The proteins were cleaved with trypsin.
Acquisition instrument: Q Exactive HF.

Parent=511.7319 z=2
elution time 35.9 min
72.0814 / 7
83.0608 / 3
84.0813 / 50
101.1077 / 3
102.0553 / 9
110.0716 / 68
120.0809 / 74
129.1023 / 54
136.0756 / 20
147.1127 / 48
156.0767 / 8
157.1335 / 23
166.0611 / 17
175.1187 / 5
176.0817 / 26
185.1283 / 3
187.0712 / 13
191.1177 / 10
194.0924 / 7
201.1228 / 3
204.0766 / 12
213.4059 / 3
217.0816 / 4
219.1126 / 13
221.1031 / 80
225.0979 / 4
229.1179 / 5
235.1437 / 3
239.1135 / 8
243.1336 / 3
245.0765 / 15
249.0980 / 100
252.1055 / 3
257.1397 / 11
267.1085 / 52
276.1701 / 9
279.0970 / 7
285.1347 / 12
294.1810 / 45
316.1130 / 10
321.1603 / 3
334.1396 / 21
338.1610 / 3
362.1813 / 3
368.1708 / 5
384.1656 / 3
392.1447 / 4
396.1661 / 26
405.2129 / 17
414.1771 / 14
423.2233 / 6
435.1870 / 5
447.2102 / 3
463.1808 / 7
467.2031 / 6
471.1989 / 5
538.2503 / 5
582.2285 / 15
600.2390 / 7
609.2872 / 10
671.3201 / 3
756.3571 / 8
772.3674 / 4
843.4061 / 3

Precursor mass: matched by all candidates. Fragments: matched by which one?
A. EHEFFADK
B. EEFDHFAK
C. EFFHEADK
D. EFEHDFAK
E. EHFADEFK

Pick E, EHFADEFK.

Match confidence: confident
Peaks accounted for: 147.11: y1, 294.18: y2, 423.22: y3, 538.25: y4, 609.29: y5, 756.36: y6, 447.21: y7²⁺, 267.11: b2, 414.18: b3, 600.24: b5, 129.10: y1-H2O, 276.17: y2-H2O, 405.21: y3-H2O, 249.10: b2-H2O, 396.17: b3-H2O, 467.20: b4-H2O, 582.23: b5-H2O, 102.06: a1, 239.11: a2, 187.07: internal AD, 191.12: internal FA-CO, 217.08: internal DE-CO, 219.11: internal FA, 245.08: internal DE, 257.14: internal HF-CO, 285.13: internal HF, 316.11: internal ADE, 334.14: internal FAD, 392.14: internal DEF, 463.18: internal FADE, 471.20: internal HFAD, 84.08: imm(K-NH3), 101.11: imm(K), 110.07: imm(H), 120.08: imm(F)